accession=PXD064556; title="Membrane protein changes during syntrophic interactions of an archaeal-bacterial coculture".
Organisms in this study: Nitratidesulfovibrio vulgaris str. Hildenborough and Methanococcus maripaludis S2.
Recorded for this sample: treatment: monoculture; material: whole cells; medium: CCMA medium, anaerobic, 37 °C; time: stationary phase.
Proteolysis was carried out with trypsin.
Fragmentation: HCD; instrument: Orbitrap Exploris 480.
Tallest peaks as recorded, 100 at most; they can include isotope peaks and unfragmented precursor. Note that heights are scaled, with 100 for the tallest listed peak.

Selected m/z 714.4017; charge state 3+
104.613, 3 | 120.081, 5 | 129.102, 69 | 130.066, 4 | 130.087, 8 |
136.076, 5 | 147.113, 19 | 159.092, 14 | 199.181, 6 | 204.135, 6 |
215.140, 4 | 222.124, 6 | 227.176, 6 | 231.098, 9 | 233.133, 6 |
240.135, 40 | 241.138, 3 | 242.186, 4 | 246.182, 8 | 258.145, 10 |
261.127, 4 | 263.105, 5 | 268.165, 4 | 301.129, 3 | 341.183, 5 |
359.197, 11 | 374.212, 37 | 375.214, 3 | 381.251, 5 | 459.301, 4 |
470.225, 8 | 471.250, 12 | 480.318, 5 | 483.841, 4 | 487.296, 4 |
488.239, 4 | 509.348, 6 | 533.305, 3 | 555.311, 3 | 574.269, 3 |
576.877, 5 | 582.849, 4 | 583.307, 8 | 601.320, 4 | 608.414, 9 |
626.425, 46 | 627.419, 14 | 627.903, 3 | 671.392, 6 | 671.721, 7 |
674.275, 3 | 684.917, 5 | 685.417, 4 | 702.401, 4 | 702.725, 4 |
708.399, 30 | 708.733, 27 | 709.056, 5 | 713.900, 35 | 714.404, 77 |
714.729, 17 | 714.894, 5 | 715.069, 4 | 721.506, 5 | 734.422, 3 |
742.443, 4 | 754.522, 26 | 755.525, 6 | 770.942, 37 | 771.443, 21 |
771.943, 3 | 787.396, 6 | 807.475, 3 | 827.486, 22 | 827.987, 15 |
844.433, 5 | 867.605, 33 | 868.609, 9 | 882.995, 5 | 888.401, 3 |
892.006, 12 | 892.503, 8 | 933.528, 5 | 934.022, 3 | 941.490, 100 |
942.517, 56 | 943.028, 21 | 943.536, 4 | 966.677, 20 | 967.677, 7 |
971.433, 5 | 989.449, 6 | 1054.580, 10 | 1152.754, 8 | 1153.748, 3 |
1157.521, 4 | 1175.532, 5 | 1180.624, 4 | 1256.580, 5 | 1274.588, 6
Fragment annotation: y1 (147.113), y2 (246.182), y6 (626.425), y7 (754.522), y8 (867.605), y9 (966.677), y9++ (483.841), y10 (1152.754), y10++ (576.877), y12++ (684.917), y13++ (742.443), y14++ (770.942), y15++ (827.486), y16++ (892.006), y17++ (942.517), y18+++ (671.392), b2 (258.145), b3 (359.197), b4 (488.239), b5 (601.320), b8 (888.401), b9 (989.449), b10 (1175.532), b11 (1274.588), y1-H2O (129.102), y1-NH3 (130.087), y16-H2O++ (882.995), y17-H2O++ (933.528), b2-H2O (240.135), b3-H2O (341.183), b4-H2O (470.225), b5-H2O (583.307), b9-H2O (971.433), b10-H2O (1157.521), b11-H2O (1256.580), p-H2O+++ (708.399), p+++ (714.404), int LL-CO (199.181), int LL (227.176), int TE (231.098), int IK (242.186), int PGL (268.165), int PGLL (381.251), int PGLLV (480.318), Imm-W (159.092), b2-H2O isotope (241.138), y18+++ isotope (671.721), y12++ isotope (685.417), p-H2O+++ isotope (708.733), y7 isotope (755.525), y14++ isotope (771.443), y14++ 2nd isotope (771.943), y15++ isotope (827.987), y8 isotope (868.609), y16++ isotope (892.503), y17-H2O++ isotope (934.022), y9 isotope (967.677), y10 isotope (1153.748)
Peptide call: EKTEIGDDTWVIKPGLLVK
Estimated probability: 0.99
Modifications: none
Formula: C98H161N23O30
Mass error: +2.5 ppm
Intensity explained: 67%
Protein match: DNA replication protein MCM family putative (MMP0030, Q6M187)
Position in protein: 355-373
Taxon: Methanococcus maripaludis
Measured neutral mass: 2140.183 Da
Residues whose order the peaks leave open: P14-L17